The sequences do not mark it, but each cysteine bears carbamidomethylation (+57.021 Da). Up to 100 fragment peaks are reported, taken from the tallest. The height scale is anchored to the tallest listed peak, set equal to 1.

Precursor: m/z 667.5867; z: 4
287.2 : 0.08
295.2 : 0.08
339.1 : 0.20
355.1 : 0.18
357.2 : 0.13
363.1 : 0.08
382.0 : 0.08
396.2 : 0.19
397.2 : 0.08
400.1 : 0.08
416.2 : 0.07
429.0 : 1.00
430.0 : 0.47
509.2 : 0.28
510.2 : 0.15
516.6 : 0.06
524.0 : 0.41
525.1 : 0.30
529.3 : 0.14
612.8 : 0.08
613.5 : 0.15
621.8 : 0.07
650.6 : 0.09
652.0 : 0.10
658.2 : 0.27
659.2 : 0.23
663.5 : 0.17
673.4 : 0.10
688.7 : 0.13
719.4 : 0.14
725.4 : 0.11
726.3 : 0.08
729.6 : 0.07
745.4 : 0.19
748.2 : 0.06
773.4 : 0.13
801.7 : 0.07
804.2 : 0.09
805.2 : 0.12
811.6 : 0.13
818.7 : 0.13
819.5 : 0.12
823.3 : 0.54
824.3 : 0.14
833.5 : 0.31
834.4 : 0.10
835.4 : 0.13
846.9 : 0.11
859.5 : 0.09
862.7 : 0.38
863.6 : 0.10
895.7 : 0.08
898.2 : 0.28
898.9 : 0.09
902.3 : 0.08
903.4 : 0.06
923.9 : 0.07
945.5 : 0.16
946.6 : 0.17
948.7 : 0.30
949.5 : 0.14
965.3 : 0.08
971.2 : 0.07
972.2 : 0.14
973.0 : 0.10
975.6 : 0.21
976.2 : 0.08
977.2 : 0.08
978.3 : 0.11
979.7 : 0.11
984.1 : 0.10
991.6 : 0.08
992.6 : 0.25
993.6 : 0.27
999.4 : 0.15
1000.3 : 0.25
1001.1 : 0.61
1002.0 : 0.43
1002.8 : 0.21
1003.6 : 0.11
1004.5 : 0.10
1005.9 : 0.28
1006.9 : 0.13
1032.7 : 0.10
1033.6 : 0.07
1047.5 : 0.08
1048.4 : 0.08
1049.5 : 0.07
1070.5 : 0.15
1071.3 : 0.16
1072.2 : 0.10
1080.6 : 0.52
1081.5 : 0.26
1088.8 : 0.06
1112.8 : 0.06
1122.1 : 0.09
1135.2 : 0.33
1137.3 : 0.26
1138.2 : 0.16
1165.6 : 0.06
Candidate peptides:
* IAHGILPEPSFNDISGETDEELRK	secure
PTMs: none; Error: -0.4 ppm; Cleavages seen: 12 of 23; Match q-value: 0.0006; From protein: Ribosomal RNA-processing protein 9 (RRP9, Q06506); Protein positions: 438-461; Observed mass: 2666.318 Da; Order not shown by the fragments: I1-H3, L6-P7, E8-P9, S10-F11, N12-G16, E17-T18, R23-K24
What each peak is: 416.2 is y3 | 287.2 is z2 | 400.1 is z3 | 529.3 is z4 | 658.2 is z5 | 773.4 is z6 | 745.4 is z13++ | 862.7 is z15++ | 975.6 is z17++ | 1080.6 is z19++ | 339.1 is c3 | 396.2 is c4 | 509.2 is c5 | 719.4 is c7 | 945.5 is c9 | 833.5 is c16++ | 948.7 is c18++ | 1070.5 is c20++ | 1135.2 is c21++

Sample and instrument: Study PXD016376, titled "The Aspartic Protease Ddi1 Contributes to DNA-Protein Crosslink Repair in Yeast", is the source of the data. Organism(s): Saccharomyces cerevisiae. The study asks whether the conserved aspartic protease Ddi1 helps repair DNA-protein crosslinks in budding yeast. Chromatin from yeast lacking WSS1 and DDI1, complemented with either wild-type DDI1 or the protease-dead ddi1-D220A and treated with hydroxyurea, was compared by SILAC proteomics. Experimental condition: material: chromatin fraction. Protein cleavage by trypsin. Fragment spectra were generated by EThcD and measured on Orbitrap Fusion. Fragment m/z values are accurate only to about 0.5.